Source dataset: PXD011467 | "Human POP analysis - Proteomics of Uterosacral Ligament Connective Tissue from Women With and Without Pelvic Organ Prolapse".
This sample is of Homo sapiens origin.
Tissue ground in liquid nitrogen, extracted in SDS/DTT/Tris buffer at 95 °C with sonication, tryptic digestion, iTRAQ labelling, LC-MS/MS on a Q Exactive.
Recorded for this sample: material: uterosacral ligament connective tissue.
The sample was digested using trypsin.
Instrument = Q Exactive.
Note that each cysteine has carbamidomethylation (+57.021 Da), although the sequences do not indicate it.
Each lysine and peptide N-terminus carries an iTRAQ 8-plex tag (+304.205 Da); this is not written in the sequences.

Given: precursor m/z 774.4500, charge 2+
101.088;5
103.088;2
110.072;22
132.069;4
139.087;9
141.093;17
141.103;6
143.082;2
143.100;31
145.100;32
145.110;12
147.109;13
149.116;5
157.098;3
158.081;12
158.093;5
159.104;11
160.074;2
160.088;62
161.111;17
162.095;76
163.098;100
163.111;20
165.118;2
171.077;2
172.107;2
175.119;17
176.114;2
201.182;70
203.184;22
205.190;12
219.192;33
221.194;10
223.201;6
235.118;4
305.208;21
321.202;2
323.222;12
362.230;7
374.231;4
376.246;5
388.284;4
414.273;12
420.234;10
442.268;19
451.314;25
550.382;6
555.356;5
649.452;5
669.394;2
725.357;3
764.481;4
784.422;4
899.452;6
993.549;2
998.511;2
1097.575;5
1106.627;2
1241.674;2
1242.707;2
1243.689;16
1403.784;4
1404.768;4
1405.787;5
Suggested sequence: HLNDDVVK
Assignment confidence: fairly confident
Elemental formula: C54[13C]14H114N18[15N]2O20; Explained intensity: 17%; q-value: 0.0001; From protein: Caveolin-1 (CAV1, Q03135); Measured neutral mass: 1546.885 Da
Assigned peaks: {"451.314": "y1", "550.382": "y2", "649.452": "y3", "764.481": "y4", "993.549": "y6", "1106.627": "y7", "442.268": "b1", "555.356": "b2", "669.394": "b3", "784.422": "b4", "899.452": "b5", "998.511": "b6", "1097.575": "b7", "374.231": "y4-NH3++", "414.273": "a1", "110.072": "imm H", "305.208": "intact tag"}